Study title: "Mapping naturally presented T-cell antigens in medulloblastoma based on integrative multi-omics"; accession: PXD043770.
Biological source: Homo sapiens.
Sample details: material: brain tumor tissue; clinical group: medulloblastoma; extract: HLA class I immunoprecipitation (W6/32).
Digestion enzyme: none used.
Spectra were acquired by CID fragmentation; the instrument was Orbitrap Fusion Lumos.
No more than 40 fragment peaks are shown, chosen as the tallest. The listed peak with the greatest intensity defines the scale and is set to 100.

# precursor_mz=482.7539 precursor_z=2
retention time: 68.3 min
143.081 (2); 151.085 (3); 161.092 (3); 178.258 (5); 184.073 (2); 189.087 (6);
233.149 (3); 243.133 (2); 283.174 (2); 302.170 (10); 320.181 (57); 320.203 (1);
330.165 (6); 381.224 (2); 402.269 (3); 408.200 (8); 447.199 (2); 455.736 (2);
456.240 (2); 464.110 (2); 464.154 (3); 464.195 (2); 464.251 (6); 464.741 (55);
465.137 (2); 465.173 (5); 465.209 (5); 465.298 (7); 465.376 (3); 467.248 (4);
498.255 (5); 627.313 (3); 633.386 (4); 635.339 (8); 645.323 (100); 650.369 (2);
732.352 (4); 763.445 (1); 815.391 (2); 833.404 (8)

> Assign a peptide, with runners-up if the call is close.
{"IESPAFSTL": "99%"}

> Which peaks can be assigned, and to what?
233.149 (y_2) | 320.181 (y_3) | 467.248 (y_4) | 635.339 (y_6) | 243.133 (b_2) | 330.165 (b_3) | 498.255 (b_5) | 645.323 (b_6) | 732.352 (b_7) | 833.404 (b_8) | 627.313 (b_6-18) | 815.391 (b_8-18) | 302.170 (a_3) | 161.092 (ST-28 internal) | 189.087 (ST internal)

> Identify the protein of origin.
B-cell scaffold protein with ankyrin repeats (BANK1, Q8NDB2), residues 661 to 669.

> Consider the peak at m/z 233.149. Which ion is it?
The ion observed at m/z 233.149 is y_2. It represents the last 2 residues (TL), charge 1+.

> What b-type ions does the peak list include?
b2, b3, b5, b6, b7 and b8.